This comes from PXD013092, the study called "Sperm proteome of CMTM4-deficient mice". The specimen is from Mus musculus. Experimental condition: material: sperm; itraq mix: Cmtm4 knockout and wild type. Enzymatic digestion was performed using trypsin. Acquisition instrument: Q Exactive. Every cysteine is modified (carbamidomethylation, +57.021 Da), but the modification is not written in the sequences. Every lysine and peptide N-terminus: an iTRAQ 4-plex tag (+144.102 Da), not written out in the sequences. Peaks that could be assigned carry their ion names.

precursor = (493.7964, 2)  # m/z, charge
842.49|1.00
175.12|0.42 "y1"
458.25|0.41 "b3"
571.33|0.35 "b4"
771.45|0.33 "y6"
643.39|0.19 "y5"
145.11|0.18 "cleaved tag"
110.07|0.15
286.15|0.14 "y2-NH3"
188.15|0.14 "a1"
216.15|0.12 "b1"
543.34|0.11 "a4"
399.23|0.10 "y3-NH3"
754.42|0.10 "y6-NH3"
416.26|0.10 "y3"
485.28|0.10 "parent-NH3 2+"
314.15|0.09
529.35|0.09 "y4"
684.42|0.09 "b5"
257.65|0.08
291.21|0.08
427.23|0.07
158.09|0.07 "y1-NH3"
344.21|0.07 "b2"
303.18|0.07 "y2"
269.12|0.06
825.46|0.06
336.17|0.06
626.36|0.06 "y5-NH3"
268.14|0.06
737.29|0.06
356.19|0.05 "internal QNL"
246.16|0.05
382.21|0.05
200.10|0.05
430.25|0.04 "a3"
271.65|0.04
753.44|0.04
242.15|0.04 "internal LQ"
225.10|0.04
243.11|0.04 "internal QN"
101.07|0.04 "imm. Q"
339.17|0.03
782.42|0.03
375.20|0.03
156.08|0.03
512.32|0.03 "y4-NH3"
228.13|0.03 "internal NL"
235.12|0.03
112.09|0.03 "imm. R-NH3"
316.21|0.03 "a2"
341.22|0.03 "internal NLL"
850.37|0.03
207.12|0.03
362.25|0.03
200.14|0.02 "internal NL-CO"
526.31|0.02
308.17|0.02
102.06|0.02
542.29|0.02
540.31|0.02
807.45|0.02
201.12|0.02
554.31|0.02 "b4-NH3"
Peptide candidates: {"AQNLLQR": "confident, 99%"}
Mods: only the fixed ones | Precursor mass error: -0.8 ppm | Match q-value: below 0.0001 | From protein: Cilia- and flagella-associated protein 45 (Cfap45, Q9D9U9) | Position in protein: 173-179 | Organism: Mus musculus | Residues whose order the peaks leave open: none